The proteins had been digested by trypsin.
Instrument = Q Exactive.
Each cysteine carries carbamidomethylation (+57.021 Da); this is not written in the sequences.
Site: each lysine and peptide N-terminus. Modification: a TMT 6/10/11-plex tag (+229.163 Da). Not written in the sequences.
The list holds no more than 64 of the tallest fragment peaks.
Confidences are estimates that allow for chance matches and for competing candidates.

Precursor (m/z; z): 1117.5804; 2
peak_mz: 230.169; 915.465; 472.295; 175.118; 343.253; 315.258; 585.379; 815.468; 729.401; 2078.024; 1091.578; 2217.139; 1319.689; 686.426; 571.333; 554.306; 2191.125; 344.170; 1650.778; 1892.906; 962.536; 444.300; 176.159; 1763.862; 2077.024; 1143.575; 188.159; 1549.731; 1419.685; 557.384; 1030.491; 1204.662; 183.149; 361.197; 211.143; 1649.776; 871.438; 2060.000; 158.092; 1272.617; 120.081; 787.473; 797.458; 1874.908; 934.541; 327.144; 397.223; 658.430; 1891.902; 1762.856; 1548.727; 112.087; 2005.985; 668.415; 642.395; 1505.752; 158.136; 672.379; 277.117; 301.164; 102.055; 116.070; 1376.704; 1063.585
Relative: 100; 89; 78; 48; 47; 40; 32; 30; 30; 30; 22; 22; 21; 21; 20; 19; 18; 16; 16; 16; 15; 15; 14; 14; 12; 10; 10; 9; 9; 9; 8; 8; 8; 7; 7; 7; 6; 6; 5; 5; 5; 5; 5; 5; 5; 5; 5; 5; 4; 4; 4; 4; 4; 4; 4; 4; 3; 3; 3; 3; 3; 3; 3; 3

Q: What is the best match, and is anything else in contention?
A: IELTEFELDGEGTPLWR, probability 99%

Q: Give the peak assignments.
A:
m/z 102.055: imm. E
m/z 112.087: imm. R-NH3
m/z 120.081: imm. F
m/z 158.092: y1-NH3
m/z 175.118: y1
m/z 183.149: internal PL-CO
m/z 211.143: internal PL
m/z 230.169: intact tag
m/z 277.117: internal EF
m/z 315.258: a1
m/z 343.253: b1
m/z 344.170: y2-NH3
m/z 361.197: y2
m/z 397.223: internal PLW
m/z 444.300: a2
m/z 472.295: b2
m/z 554.306: y4-NH3
m/z 557.384: a3
m/z 571.333: y4
m/z 585.379: b3
m/z 658.430: a4
m/z 668.415: b4-H2O
m/z 672.379: y5
m/z 686.426: b4
m/z 729.401: y6
m/z 787.473: a5
m/z 797.458: b5-H2O
m/z 815.468: b5
m/z 915.465: y8
m/z 934.541: a6
m/z 962.536: b6
m/z 1030.491: y9
m/z 1063.585: a7
m/z 1091.578: b7
m/z 1143.575: y10
m/z 1204.662: b8
m/z 1272.617: y11
m/z 1319.689: b9
m/z 1376.704: b10
m/z 1419.685: y12
m/z 1505.752: b11
m/z 1548.727: y13
m/z 1649.776: y14
m/z 1762.856: y15
m/z 1891.902: y16

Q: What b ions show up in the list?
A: b1, b2, b3, b4, b5, b6, b7, b8, b9, b10 and b11.

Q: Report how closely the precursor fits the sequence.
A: Calculation gives m/z 1117.5808, hence an error of -0.3 ppm.